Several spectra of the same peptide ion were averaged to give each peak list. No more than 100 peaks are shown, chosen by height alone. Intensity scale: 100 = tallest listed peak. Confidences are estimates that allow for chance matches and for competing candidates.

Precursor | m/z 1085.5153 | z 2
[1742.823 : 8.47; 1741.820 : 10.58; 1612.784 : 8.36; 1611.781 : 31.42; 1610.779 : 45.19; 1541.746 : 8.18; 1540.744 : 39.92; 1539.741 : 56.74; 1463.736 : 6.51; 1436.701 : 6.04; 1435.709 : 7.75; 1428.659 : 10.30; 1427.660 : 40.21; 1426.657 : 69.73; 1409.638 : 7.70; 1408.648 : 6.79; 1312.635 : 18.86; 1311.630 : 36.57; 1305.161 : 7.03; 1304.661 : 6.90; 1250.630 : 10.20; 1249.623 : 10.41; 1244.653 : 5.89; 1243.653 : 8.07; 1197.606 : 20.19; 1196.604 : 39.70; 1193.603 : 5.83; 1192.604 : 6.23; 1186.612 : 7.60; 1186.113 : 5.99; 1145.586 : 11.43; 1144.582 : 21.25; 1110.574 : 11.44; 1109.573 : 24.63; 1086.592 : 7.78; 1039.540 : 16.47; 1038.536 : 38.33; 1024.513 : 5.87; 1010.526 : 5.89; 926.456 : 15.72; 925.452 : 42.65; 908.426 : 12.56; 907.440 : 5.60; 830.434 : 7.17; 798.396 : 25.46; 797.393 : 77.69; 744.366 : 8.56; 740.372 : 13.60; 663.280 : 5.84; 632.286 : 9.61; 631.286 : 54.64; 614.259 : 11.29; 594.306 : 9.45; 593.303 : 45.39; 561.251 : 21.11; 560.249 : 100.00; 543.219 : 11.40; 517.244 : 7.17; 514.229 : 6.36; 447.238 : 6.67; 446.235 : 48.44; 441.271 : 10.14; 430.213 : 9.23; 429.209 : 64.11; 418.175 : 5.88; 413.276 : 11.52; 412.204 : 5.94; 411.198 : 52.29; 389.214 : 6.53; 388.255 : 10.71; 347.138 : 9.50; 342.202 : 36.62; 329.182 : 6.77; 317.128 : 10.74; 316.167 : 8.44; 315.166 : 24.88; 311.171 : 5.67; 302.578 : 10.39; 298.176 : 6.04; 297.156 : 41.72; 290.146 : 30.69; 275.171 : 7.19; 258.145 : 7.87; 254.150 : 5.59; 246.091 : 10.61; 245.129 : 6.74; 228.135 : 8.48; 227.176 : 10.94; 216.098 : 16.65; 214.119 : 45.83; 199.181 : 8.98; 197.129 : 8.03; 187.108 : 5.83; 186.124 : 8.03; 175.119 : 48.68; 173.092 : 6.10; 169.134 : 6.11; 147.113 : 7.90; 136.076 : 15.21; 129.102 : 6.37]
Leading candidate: (+43.01)-GLTNMALDDSALQGFFGVDR
ID confidence: very high
Monoisotopic mass: 2169.0161 Da; Matched intensity: 80%; Cleavages seen: 18 of 19; Protein: Outer membrane protein assembly factor BamD (bamD, P0AC02); Protein's organism: Escherichia coli; Order taken from the database: G1-L2
Annotation:
560.25	b5
797.39	y7
1426.66	y13
429.21	b4
1539.74	y14
631.29	b6
411.20	b4-H2O
175.12	y1
446.24	y4
214.12	b2
593.30	y5
1610.78	y15
925.45	y8
297.16	b3-H2O
1427.66	y13 isotope
1540.74	y14 isotope
1196.60	y11
1038.54	y9
1311.63	y12
1611.78	y15 isotope
290.15	y2
798.40	y7 isotope
315.17	b3
1109.57	y10
561.25	b5 isotope
1197.61	y11 isotope
1312.64	y12 isotope
216.10	TN internal
1039.54	y9 isotope
926.46	y8 isotope
740.37	y6
908.43	y8-NH3
1110.57	y10 isotope
543.22	b5-NH3
614.26	b6-NH3
317.13	NMA internal
246.09	NM internal
1741.82	y16
1428.66	y13 2nd isotope
632.29	b6 isotope
347.14	TNM internal
594.31	y5 isotope
430.21	NMAL internal
744.37	b7
1742.82	y16 isotope
316.17	MAL internal
1612.78	y15 2nd isotope
1541.75	y14 2nd isotope
186.12	a2
1409.64	y13-NH3
1408.65	y13-H2O
329.18	LTN internal
447.24	y4 isotope
389.21	y3
412.20	b4-H2O isotope
418.18	TNMA internal
311.17	LTN-H2O internal
907.44	y8-H2O

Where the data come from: Organism: Escherichia coli. The data were collected using HCD fragmentation.